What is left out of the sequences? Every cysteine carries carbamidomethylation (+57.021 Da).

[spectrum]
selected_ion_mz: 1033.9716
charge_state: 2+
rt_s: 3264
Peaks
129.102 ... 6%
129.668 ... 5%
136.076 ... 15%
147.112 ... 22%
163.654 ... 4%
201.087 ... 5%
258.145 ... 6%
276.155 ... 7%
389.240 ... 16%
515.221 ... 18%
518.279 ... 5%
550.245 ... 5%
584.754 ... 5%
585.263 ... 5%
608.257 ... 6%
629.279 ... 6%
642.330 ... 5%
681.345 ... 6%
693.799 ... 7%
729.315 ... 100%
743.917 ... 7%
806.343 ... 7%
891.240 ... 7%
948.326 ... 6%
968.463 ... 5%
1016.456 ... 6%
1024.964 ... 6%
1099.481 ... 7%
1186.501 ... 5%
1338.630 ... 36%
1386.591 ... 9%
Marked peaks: 147.112 -> y1 +K | 276.155 -> y2 +E | 389.240 -> y3 +L | 518.279 -> y4 +E | 681.345 -> y5 +Y | 968.463 -> y8 +SAE | 1338.630 -> y12 | 515.221 -> b4 | 729.315 -> b6 +VD | 1099.481 -> b10 | 550.245 -> b10^2 | 629.279 -> b12^2 +SA | 1386.591 -> b13 +E | 693.799 -> b13^2 | 129.102 -> y1-H2O | 258.145 -> y2-H2O | 584.754 -> b11-H2O^2 | 1024.964 -> precursor-H2O^2 | 201.087 -> int AE | 136.076 -> Imm-Y
Sequence: RNEDVDPMAASAEYELEK - 99%
Mods: none | Chemical formula: C86H135N23O34S | Calculated mass: 2065.9262 Da | Error: +1.2 ppm | Intensity explained: 82% | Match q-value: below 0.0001 | Source protein: Neurabin-2 (Ppp1r9b, Q6R891) | Order not fixed by the main ion series: R1-D4, V5-D6, P7-A10, S11-A12

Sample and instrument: The sample under study is from Mus musculus. Sample conditions: material: brain lysate; extract: RNA pulldown eluate (biotin elution). Enzymatic digestion was performed using trypsin. Acquisition was done on Q Exactive HF.